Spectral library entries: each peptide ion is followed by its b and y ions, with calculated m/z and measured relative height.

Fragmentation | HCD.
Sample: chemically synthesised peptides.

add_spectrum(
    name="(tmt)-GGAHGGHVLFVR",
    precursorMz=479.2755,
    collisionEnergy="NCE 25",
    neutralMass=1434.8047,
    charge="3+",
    mz=[175.119, 274.187, 276.658, 305.169, 333.680, 385.737, 402.209, 414.248, 415.250, 421.256, 442.759, 451.743, 508.285, 511.288, 534.340, 552.309, 581.820, 631.354, 633.408, 666.352, 770.467, 827.489, 884.510],
    intensity=[380, 50, 190, 200, 170, 430, 999, 100, 300, 230, 649, 500, 320, 80, 739, 390, 180, 180, 589, 200, 130, 90, 130],
    ann=["y1", "y2", "b4++", "b5++", "b6++", "y6++", "b7++", "y7++", "b3", "y3", "y8++", "b8++", "b9++", "y9++", "y4", "b4", "b10++", "b11++", "y5", "b6", "y6", "y7", "y8"]
)

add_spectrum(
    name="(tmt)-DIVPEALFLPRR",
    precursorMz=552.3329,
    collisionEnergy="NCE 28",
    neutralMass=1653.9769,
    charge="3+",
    mz=[175.119, 214.640, 271.182, 344.716, 345.197, 401.258, 428.273, 436.777, 458.281, 541.357, 549.825, 557.350, 599.359, 655.901, 688.425, 740.940, 783.445, 801.509, 854.482, 967.566, 1114.635],
    intensity=[280, 90, 80, 120, 50, 120, 470, 999, 110, 100, 170, 619, 50, 110, 170, 320, 380, 40, 300, 140, 50],
    ann=["y1", "y3++", "y4++", "y5++", "b1", "y6++", "y3", "y7++", "b2", "y4", "y9++", "b3", "y10++", "y11++", "y5", "b11++", "b5", "y6", "b6", "b7", "b8"]
)

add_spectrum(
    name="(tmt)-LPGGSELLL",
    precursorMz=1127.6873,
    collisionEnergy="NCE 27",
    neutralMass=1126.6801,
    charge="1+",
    mz=[343.254, 440.307, 497.328, 554.350, 641.382, 770.425, 785.440, 883.509, 996.593],
    intensity=[450, 20, 40, 50, 60, 210, 999, 350, 460],
    ann=["b1", "b2", "b3", "b4", "b5", "b6", "y8", "b7", "b8"]
)

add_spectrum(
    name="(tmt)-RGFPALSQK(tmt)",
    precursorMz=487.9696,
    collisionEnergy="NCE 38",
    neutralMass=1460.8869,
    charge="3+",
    mz=[193.639, 222.150, 295.684, 296.187, 344.211, 376.276, 379.729, 386.271, 436.271, 436.774, 443.293, 479.787, 504.334, 543.817, 590.361, 591.366, 687.414, 704.450, 758.451, 775.488, 871.535, 872.540],
    intensity=[50, 100, 125, 100, 300, 624, 549, 50, 225, 250, 25, 125, 375, 25, 75, 999, 50, 175, 275, 50, 50, 75],
    ann=["b1++", "b2++", "b3++", "y3++", "b4++", "y1", "b5++", "b1", "b6++", "y6++", "b2", "b7++", "y2", "b8++", "b3", "y3", "b4", "y4", "b5", "y5", "b6", "y6"]
)

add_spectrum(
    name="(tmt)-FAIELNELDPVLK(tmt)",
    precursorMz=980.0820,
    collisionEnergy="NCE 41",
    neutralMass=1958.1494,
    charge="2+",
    mz=[376.276, 377.239, 448.276, 489.360, 561.360, 588.428, 685.481, 690.402, 800.508, 803.486, 913.592, 917.529, 1042.635, 1046.572, 1156.677, 1159.656, 1274.683],
    intensity=[539, 659, 959, 470, 490, 80, 999, 739, 50, 200, 30, 180, 10, 160, 10, 30, 130],
    ann=["y1", "b1", "b2", "y2", "b3", "y3", "y4", "b4", "y5", "b5", "y6", "b6", "y7", "b7", "y8", "b8", "b9"]
)

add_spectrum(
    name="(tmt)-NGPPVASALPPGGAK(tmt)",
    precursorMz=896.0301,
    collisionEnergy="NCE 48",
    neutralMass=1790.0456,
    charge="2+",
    mz=[344.213, 376.276, 401.235, 447.313, 470.295, 498.287, 504.334, 549.329, 561.356, 595.340, 658.409, 694.409, 755.461, 765.446, 852.478, 868.545, 923.515, 1036.599],
    intensity=[939, 340, 999, 120, 30, 509, 120, 10, 240, 40, 759, 320, 649, 260, 280, 30, 100, 20],
    ann=["b1", "y1", "b2", "y2", "y8++", "b3", "y3", "y10++", "y4", "b4", "y5", "b5", "y6", "b6", "b7", "y7", "b8", "b9"]
)

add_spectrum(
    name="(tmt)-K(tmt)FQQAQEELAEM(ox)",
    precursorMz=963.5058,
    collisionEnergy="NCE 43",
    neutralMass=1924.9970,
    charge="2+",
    mz=[166.053, 295.096, 366.133, 587.428, 595.358, 659.880, 724.401, 734.497, 780.943, 862.555, 990.614, 1061.651, 1189.709, 1318.752, 1447.795],
    intensity=[999, 109, 76, 543, 825, 554, 315, 163, 22, 206, 206, 119, 76, 43, 22],
    ann=["y1", "y2", "y3", "b1", "b6++", "b7++", "b8++", "b2", "b9++", "b3", "b4", "b5", "b6", "b7", "b8"]
)

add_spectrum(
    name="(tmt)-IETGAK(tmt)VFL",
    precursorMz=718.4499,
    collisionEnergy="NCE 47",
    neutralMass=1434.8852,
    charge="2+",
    mz=[279.170, 343.254, 472.297, 529.834, 573.345, 579.368, 630.366, 701.403, 735.497, 806.534, 863.555, 964.603, 1093.646],
    intensity=[60, 999, 999, 380, 350, 80, 639, 539, 160, 50, 80, 80, 70],
    ann=["y2", "b1", "b2", "b6++", "b3", "b7++", "b4", "b5", "y4", "y5", "y6", "y7", "y8"]
)

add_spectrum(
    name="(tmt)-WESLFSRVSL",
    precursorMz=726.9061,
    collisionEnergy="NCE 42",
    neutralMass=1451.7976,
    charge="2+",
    mz=[132.102, 219.134, 318.202, 416.250, 474.303, 545.292, 561.336, 568.309, 617.843, 632.324, 661.359, 708.404, 745.408, 821.488, 892.477, 908.520, 979.509, 1037.563],
    intensity=[140, 270, 20, 400, 90, 559, 90, 460, 50, 769, 160, 170, 999, 80, 370, 360, 170, 250],
    ann=["y1", "y2", "y3", "b1", "y4", "b2", "y5", "b7++", "b8++", "b3", "b9++", "y6", "b4", "y7", "b5", "y8", "b6", "y9"]
)

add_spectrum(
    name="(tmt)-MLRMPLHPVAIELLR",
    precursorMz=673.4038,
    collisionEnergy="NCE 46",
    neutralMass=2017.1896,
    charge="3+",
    mz=[175.119, 288.203, 315.702, 361.211, 401.287, 429.748, 474.295, 486.290, 530.330, 554.820, 603.346, 629.388, 630.396, 643.414, 652.880, 688.399, 714.451, 813.519, 910.572, 971.573, 1047.631, 1108.632, 1257.768],
    intensity=[999, 100, 160, 150, 130, 40, 130, 50, 60, 280, 90, 100, 120, 60, 120, 110, 220, 110, 290, 40, 30, 60, 30],
    ann=["y1", "y2", "b3++", "b1", "y3", "b5++", "b2", "b6++", "y4", "b7++", "b8++", "y11++", "b3", "y5", "b9++", "b10++", "y6", "y7", "y8", "b6", "y9", "b7", "y11"]
)

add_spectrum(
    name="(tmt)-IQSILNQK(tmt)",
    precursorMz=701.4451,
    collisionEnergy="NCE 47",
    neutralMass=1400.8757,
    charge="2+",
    mz=[343.254, 376.276, 471.313, 504.334, 558.345, 618.377, 671.429, 731.461, 784.513, 844.545, 898.556, 931.577, 1026.615, 1059.636],
    intensity=[959, 480, 839, 270, 999, 330, 390, 190, 150, 40, 90, 60, 20, 30],
    ann=["b1", "y1", "b2", "y2", "b3", "y3", "b4", "y4", "b5", "y5", "b6", "y6", "b7", "y7"]
)

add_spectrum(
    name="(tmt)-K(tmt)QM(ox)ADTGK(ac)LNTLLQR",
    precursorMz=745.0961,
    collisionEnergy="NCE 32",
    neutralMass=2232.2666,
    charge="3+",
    mz=[175.119, 524.797, 575.321, 688.884, 744.436, 745.426, 802.448, 852.971, 857.520, 1084.647, 1185.695],
    intensity=[30, 40, 10, 30, 130, 999, 10, 10, 20, 20, 40],
    ann=["y1", "b5++", "b6++", "b8++", "y6", "b9++", "b10++", "b11++", "y7", "y9", "y10"]
)

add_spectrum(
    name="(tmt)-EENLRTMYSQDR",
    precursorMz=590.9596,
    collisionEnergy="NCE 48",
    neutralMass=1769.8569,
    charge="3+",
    mz=[175.119, 290.146, 359.213, 418.204, 436.245, 486.769, 488.255, 505.237, 552.289, 602.298, 633.821, 642.312, 668.300, 715.382, 799.340, 900.388],
    intensity=[999, 80, 340, 50, 100, 50, 380, 160, 40, 460, 20, 20, 140, 100, 90, 90],
    ann=["y1", "y2", "b1", "y3", "b5++", "b6++", "b2", "y4", "b7++", "b3", "b8++", "y10++", "y5", "b4", "y6", "y7"]
)